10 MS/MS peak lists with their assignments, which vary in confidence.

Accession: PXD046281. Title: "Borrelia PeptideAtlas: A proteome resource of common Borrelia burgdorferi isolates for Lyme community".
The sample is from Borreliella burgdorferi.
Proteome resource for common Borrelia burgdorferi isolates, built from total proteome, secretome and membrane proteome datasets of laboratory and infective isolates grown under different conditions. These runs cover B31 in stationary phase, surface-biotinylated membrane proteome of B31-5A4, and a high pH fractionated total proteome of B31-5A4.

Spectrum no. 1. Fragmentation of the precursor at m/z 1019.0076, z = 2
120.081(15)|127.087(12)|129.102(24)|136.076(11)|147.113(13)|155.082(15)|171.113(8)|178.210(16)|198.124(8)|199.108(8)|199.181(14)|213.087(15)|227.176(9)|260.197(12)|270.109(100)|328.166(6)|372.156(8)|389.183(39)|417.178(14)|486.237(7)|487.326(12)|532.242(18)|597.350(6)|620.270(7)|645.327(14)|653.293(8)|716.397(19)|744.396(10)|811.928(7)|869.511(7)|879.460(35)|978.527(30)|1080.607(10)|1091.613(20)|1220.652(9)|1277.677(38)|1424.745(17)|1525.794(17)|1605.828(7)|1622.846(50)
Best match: no peptide assigned

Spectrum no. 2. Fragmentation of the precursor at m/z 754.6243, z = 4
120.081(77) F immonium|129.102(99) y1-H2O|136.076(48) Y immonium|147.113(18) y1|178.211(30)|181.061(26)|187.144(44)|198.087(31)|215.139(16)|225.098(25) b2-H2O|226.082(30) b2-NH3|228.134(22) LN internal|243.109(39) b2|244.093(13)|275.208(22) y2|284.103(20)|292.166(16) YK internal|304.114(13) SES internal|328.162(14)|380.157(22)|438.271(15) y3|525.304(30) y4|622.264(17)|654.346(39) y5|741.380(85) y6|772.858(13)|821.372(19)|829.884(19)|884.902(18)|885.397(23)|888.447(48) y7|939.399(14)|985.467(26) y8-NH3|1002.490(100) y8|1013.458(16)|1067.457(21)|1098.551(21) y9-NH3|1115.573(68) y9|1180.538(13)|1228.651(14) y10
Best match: QNPWIYLN(+0.98)EEEKNQILNFSESYKK 50%; else QNPWIYLNEEEKN(+0.98)QILNFSESYKK 30%; else QN(+0.98)PWIYLNEEEKNQILNFSESYKK 5%

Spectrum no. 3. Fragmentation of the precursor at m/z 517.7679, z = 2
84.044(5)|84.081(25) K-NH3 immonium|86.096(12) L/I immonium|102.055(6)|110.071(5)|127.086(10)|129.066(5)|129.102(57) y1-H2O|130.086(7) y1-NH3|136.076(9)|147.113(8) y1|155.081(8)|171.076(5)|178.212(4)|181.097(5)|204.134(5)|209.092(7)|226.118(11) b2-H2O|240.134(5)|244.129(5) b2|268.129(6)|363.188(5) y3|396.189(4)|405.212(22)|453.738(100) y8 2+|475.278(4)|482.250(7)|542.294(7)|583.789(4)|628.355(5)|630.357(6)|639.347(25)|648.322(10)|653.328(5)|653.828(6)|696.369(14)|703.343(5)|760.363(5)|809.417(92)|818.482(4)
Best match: KDISN(+0.98)LN(+0.98)TK 75%; else KDISN(+0.98)LNTK selected as M+1 10%

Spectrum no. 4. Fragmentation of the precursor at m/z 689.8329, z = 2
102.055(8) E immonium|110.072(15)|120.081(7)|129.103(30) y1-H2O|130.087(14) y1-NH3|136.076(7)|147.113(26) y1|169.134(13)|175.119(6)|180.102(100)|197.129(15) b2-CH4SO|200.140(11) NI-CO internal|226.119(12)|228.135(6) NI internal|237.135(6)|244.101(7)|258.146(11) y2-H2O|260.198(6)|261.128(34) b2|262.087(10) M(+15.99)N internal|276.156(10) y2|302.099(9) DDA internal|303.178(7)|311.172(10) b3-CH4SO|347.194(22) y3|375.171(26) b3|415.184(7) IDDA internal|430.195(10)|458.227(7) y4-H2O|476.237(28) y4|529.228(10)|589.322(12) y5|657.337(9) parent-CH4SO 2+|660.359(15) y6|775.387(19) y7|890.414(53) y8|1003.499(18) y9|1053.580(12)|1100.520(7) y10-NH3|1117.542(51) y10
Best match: LM(+15.99)NIDDAIEAEK selected as M+1 99%
Calculated mass: 1376.6493 Da
Backbone bonds with an ion: 10 of 11

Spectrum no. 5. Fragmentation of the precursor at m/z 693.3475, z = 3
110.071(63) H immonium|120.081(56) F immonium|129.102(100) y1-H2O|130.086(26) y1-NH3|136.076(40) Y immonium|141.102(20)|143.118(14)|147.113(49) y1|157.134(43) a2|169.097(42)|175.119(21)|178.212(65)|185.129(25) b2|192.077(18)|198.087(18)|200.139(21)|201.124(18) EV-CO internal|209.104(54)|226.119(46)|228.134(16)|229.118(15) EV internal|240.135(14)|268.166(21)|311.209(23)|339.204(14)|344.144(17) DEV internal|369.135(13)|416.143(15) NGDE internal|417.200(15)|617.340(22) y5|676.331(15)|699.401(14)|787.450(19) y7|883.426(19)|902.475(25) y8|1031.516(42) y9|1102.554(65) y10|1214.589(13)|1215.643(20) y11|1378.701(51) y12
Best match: IANGDEVYIAEDGLFHSVK selected as M+1 90%
Calculated mass: 2076.0164 Da
Backbone bonds with an ion: 9 of 18

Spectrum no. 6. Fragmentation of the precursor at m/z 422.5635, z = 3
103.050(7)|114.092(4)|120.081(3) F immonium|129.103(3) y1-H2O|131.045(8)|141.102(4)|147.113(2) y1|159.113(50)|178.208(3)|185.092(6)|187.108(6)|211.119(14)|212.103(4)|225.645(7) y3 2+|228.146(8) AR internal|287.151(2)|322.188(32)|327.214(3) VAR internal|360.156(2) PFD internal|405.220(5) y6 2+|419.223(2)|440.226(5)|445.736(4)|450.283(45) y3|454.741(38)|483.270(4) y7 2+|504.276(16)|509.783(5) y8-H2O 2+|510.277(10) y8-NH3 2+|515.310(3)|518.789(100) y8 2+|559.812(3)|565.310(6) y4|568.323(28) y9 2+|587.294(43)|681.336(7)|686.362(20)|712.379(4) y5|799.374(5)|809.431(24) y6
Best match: (+42.01)-SVARPFDFRK selected as M+1 99%
Calculated mass: 1263.6724 Da
Backbone bonds with an ion: 8 of 9

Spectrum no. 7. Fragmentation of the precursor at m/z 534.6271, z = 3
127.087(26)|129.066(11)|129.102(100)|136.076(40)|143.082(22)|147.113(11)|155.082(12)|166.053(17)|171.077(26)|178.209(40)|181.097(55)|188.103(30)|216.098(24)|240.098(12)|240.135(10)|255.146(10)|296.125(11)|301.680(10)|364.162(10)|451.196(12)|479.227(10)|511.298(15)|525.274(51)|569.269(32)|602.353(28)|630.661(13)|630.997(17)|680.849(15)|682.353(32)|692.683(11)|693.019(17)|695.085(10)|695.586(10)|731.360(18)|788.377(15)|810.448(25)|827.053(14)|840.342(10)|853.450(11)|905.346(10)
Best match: unassigned

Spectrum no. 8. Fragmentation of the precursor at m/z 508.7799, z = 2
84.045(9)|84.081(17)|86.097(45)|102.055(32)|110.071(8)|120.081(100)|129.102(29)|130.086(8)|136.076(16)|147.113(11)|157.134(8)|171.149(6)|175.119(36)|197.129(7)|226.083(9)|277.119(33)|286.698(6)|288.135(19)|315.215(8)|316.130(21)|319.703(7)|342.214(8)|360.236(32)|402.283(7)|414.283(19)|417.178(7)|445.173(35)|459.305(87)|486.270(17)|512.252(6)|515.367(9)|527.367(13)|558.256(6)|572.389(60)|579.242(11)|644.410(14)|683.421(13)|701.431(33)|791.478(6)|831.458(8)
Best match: unassigned

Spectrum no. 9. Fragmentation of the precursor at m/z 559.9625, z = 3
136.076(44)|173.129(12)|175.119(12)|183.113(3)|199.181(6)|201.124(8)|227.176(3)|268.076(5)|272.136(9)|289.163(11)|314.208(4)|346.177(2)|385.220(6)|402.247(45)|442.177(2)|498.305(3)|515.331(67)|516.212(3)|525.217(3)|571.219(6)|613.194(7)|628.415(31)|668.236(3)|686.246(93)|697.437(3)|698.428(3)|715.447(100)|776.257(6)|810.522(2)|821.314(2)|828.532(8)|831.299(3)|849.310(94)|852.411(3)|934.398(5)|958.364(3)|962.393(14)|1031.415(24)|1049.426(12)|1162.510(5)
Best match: none found

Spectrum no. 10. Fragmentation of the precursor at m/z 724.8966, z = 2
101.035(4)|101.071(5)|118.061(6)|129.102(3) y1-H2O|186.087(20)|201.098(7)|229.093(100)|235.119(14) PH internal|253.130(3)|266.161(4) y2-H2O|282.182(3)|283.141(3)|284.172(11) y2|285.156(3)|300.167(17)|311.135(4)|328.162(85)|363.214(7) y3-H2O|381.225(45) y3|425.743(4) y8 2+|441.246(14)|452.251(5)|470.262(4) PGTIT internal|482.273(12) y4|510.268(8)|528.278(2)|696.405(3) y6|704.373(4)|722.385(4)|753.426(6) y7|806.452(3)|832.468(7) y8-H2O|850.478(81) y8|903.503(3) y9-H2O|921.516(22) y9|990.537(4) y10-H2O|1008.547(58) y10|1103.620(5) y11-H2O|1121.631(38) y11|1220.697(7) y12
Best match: (+42.01)-GQ(+0.98)VLSAPGTITPHK 90%
Calculated mass: 1447.7671 Da
Backbone bonds with an ion: 10 of 13